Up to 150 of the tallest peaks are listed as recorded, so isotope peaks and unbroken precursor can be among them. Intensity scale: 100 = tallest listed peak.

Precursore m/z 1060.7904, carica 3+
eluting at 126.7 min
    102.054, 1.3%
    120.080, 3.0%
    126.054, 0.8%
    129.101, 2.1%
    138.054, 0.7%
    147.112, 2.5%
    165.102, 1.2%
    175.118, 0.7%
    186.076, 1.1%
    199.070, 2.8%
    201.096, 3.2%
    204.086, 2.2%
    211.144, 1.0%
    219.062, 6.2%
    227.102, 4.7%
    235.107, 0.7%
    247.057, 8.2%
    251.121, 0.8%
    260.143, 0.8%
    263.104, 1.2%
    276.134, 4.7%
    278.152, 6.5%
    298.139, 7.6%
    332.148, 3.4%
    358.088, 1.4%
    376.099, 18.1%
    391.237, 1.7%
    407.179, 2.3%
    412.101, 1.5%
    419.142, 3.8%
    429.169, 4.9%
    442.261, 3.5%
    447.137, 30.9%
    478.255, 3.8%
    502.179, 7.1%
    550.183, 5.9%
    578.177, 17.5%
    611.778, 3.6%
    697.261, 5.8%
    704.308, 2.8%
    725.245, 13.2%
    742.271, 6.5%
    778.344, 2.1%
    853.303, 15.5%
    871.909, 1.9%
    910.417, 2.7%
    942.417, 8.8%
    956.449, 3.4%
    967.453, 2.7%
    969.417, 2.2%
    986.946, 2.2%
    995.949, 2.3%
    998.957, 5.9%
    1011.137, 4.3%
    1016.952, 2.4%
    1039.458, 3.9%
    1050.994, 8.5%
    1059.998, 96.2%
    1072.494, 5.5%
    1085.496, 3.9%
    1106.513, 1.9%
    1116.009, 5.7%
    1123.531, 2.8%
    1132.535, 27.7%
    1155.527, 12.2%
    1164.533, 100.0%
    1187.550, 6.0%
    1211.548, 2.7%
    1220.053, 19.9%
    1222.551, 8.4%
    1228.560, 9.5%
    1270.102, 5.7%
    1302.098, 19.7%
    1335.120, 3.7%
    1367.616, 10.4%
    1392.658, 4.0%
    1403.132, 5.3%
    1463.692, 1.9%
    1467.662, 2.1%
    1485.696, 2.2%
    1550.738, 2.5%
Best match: C(mmts)PEAMFQPSFLGM(ox)ESAGIHENSYNSIMK (0.99)
PTMs: methylthio (MMTS) blocking on C1 and oxidation on M13 | Theoretical neutral mass: 3179.3531 Da | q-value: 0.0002 | Observed mass: 3179.349 Da | Residues the ladder does not order: C1-P2, G12-E14, G17-I18, N21-S25
Marked peaks: 102.054 -> immonium E, 120.080 -> immonium F, 129.101 -> y1-H2O, 147.112 -> y1, 219.062 -> a2, 227.102 -> internal PE, 235.107 -> internal SF, 247.057 -> b2, 260.143 -> y2-H2O, 276.134 -> internal FQ, 278.152 -> y2, 298.139 -> internal PEA, 358.088 -> b3-H2O, 376.099 -> b3, 391.237 -> y3, 419.142 -> a4, 447.137 -> b4, 550.183 -> a5, 578.177 -> b5, 611.778 -> y10(2+), 704.308 -> internal PEAMFQ, 725.245 -> b6, 853.303 -> b7, 910.417 -> y17-CH4SO(2+), 942.417 -> y17(2+), 956.449 -> y8, 998.957 -> y18(2+), 1039.458 -> precursor-CH4SO(3+), 1072.494 -> y19(2+), 1085.496 -> y9, 1116.009 -> y20(2+), 1132.535 -> y21-CH4SO(2+), 1155.527 -> y21-H2O(2+), 1164.533 -> y21(2+), 1220.053 -> y22-NH3(2+), 1222.551 -> y10, 1228.560 -> y22(2+), 1270.102 -> y23-CH4SO(2+), 1302.098 -> y23(2+), 1367.616 -> y24(2+), 1392.658 -> y12, 1403.132 -> y25(2+), 1463.692 -> y13, 1467.662 -> y26(2+), 1550.738 -> y14

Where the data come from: The sample comes from Heligmosomoides polygyrus bakeri. The study compares the excretory-secretory proteins of Heligmosomoides polygyrus bakeri fourth-stage larvae, males and females, that developed in mice with dextran sulphate sodium-induced colitis or in untreated control mice. Larvae were collected six days after infection, cultured by sex, and their secreted proteins identified by LC-MS/MS. Sample conditions: material: excretory-secretory products; time: L4 stage (6 days post infection). Proteolysis was carried out with trypsin. Spectrometer: LTQ Orbitrap Elite.